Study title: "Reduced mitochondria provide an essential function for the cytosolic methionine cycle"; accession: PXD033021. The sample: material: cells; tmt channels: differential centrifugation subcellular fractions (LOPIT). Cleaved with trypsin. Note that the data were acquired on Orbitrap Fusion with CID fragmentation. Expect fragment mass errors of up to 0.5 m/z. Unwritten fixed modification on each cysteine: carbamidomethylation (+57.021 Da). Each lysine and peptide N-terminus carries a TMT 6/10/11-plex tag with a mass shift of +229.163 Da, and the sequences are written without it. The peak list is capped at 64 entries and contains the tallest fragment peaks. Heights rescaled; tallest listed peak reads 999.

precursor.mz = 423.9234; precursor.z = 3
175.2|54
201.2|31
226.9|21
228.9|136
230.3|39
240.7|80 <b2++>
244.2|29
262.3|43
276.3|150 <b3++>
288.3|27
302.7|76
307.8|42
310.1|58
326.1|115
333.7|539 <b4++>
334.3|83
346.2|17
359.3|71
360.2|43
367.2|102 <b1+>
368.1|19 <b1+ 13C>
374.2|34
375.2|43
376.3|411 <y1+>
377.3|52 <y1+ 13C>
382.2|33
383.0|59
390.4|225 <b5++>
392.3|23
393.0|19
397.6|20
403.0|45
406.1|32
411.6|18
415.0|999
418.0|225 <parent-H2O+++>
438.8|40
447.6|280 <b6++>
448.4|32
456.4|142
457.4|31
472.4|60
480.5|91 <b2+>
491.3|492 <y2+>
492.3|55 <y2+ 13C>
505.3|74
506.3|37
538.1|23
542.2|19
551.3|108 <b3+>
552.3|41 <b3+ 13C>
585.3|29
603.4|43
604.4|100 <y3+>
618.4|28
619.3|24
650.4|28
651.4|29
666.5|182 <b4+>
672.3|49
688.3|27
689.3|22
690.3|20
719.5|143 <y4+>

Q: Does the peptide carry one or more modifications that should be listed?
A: Negative.

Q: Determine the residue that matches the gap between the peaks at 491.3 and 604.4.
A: The gap equals 113.1 and corresponds to leucine or isoleucine (L/I), which has a residue mass of 113.1.

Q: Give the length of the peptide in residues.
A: It contains 7 residues.

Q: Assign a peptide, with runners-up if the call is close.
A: {"HLADLDK": "high"}

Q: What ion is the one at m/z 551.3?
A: The peak at m/z 551.3 is b3+: the first 3 residues (HLA), charge 1+.

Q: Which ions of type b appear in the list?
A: b1, b2, b3, b4, b5 and b6.

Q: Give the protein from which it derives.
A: ALG-2 interacting protein X (PAPYR_5852, A0ABQ8UGS3), residues 276 to 282.